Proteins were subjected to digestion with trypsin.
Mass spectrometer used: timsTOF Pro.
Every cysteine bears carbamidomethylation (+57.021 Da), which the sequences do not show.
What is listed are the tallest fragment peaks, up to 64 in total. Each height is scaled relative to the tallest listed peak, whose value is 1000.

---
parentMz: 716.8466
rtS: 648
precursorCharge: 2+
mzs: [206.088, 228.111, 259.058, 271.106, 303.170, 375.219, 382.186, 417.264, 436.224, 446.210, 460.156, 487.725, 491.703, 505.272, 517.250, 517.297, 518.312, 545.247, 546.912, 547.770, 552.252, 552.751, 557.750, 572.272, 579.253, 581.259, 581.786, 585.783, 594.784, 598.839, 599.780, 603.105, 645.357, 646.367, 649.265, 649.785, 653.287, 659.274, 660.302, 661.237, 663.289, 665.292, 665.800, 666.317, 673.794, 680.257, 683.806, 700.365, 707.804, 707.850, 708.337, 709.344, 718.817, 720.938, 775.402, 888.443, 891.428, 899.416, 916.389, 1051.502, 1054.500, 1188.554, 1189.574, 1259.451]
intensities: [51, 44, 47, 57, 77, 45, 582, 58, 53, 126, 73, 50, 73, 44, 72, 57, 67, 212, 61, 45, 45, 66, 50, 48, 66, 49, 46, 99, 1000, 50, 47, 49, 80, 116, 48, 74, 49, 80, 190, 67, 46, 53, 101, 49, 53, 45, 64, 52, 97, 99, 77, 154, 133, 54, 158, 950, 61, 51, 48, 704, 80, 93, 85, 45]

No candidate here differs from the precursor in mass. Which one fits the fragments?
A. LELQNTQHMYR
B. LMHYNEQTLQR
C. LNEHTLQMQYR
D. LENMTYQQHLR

B.

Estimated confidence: 99%
Peak labels:
303.170 → y2
517.297 → y4
645.357 → y5
888.443 → y7
1051.502 → y8
1188.554 → y9
594.784 → y9²⁺
660.302 → y10²⁺
382.186 → b3
545.247 → b4
916.389 → b7
517.250 → y8-H2O²⁺
585.783 → y9-H2O²⁺
708.337 → p-NH3²⁺